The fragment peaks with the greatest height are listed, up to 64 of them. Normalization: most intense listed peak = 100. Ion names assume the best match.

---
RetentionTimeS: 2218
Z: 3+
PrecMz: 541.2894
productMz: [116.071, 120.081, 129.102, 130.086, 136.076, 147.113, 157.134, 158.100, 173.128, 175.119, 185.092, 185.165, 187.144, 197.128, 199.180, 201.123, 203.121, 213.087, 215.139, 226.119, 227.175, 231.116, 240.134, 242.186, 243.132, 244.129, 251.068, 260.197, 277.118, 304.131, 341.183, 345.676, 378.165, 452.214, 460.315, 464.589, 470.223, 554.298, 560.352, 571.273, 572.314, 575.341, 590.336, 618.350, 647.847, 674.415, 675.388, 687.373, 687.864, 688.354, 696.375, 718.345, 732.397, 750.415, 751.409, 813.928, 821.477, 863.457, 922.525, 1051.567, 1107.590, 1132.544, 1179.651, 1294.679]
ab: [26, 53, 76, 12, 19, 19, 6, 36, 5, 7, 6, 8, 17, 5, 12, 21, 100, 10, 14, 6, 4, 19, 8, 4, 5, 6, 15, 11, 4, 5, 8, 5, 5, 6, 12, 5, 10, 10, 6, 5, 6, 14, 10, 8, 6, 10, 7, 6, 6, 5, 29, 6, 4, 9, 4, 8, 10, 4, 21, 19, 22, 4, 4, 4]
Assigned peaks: 147.113 -> y1, 260.197 -> y2, 187.144 -> y3(2+), 460.315 -> y4, 575.341 -> y5, 674.415 -> y6, 821.477 -> y7, 922.525 -> y8, 1051.567 -> y9, 1179.651 -> y10, 590.336 -> y10(2+), 1294.679 -> y11, 647.847 -> y11(2+), 696.375 -> y12(2+), 231.116 -> b2, 129.102 -> y1-18, 130.086 -> y1-17, 242.186 -> y2-18, 687.373 -> y12-18(2+), 687.864 -> y12-17(2+), 203.121 -> a2, 173.128 -> int SL-28, 185.092 -> int PD-28, 197.128 -> int VP, 199.180 -> int LL-28, 201.123 -> int SL, 213.087 -> int PD, 227.175 -> int LL, 244.129 -> int DK, 341.183 -> int PDK, 378.165 -> int ETF, 470.223 -> int PDKE, 571.273 -> int PDKET, 718.345 -> int PDKETF, 120.081 -> imm(F)
Proposed sequence: MVPDKETFVDSLLK
Match confidence: 0.99
Mods: none
Bonds covered: 12 of 13
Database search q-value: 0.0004
Source protein: Eukaryotic translation initiation factor 3 subunit A (PMEA_00027065, A0AAU9XQ59)
Residues: 752-765
Order not fixed by the main ion series: M1-V2

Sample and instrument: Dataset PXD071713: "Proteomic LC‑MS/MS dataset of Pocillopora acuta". Sample origin: Pocillopora acuta. Experimental condition: material: whole larvae (pool of 10); time: planula larva. Protease: trypsin. Fragmentation was carried out by HCD, with Q Exactive HF as the instrument.